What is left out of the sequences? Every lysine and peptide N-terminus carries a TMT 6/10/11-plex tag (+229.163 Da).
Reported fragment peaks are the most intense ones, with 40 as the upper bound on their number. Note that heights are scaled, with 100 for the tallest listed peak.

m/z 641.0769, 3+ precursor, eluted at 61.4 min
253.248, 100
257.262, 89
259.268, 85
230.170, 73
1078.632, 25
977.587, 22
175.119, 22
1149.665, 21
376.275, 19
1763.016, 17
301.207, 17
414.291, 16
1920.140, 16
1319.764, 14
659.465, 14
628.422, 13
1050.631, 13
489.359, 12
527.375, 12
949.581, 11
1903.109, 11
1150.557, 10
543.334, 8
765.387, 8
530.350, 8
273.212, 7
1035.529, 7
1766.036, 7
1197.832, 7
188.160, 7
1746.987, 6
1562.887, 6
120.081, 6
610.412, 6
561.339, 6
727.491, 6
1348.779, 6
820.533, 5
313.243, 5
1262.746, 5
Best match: NKFETAIGILK
Match confidence: 99%
Modifications: only the fixed ones | Chemical formula: C81[13C]12H156N17[15N]3O22 | Source protein: ATP synthase 24 kDa subunit, mitochondrial (KIW84_071369, A0A9D4VI41) | Protein positions: 143-153 | Taxon: Pisum sativum | Order taken from the database: N1-E4
Explained peaks: 376.275 -> y1 +K | 489.359 -> y2 +L | 659.465 -> y4 +GI | 977.587 -> b4 | 1078.632 -> b5 +T | 1149.665 -> b6 +A | 1262.746 -> b7 +I | 1319.764 -> b8 +G | 949.581 -> a4 | 1050.631 -> a5 | 120.081 -> immonium F | 230.170 -> whole tag
Likely interfering peptide: AILTVLKPDDRNSFNLER/4 at m/z 640.62, with 175.119 -> y1 | 414.291 -> b2 | 527.375 -> b3 | 628.422 -> b4 | 727.491 -> b5 | 765.387 -> y6 | 1035.529 -> y8 | 1150.557 -> y9 | 1197.832 -> b7

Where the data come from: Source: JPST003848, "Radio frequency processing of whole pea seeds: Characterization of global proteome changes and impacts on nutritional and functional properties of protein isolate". Taxonomy: Lathyrus oleraceus subsp. oleraceus. Experimental condition: material: seed protein isolate. The digesting enzyme was trypsin. Data acquired on Q Exactive.